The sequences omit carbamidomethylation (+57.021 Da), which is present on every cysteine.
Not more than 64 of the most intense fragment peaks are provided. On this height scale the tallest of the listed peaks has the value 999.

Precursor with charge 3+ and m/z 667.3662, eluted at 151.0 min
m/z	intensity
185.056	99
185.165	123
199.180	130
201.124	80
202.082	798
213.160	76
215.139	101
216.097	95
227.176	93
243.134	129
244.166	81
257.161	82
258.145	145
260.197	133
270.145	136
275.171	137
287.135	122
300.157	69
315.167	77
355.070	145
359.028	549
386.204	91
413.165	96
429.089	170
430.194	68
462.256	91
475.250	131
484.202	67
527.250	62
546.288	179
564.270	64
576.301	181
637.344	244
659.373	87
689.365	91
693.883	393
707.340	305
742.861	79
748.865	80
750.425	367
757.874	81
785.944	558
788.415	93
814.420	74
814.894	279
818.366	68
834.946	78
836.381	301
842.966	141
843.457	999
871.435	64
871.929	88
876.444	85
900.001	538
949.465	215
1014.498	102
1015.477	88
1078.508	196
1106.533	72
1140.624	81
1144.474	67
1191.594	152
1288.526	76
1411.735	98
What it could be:
- SNIDALLSRLEQ(deam)IAAEQK (99%)
Modified residues: deamidation on Q12
Elemental formula: C85H146N24O31
Theoretical neutral mass: 1999.0586 Da
From protein: RNA-binding protein Raly (RALY, Q9UKM9)
Taxon: Homo sapiens
Residues whose order the peaks leave open: S1-N2, S8-E11, A15-E16, Q17-K18
Fragment annotation: 275.171 y2+ +QK, 475.250 y4+ +AE, 546.288 y5+ +A, 659.373 y6+ +I, 788.415 y7+ +Q(deam), 637.344 y11++, 693.883 y12++ +L, 750.425 y13++ +L, 785.944 y14++ +A, 843.457 y15++ +D, 900.001 y16++ +I, 202.082 b2+ +SN, 315.167 b3+ +I, 430.194 b4+ +D, 257.161 y2-H2O+, 258.145 y2-NH3+, 386.204 y3-H2O+, 834.946 y15-NH3++, 185.056 b2-NH3+, 413.165 b4-NH3+, 484.202 b5-NH3+, 199.180 LL-CO internal, 201.124 LS internal, 215.139 LE-CO internal, 227.176 LL internal, 243.134 LE internal, 300.157 IDA internal

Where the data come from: Source organism: Homo sapiens. Sample conditions: run type: fraction series; material: cell lysate tryptic digest; method: 2D SCX-RP UHPLC-MS/MS, long gradients; fraction: SCX 50 mM salt step. Protease: trypsin. The spectra were recorded with HCD fragmentation.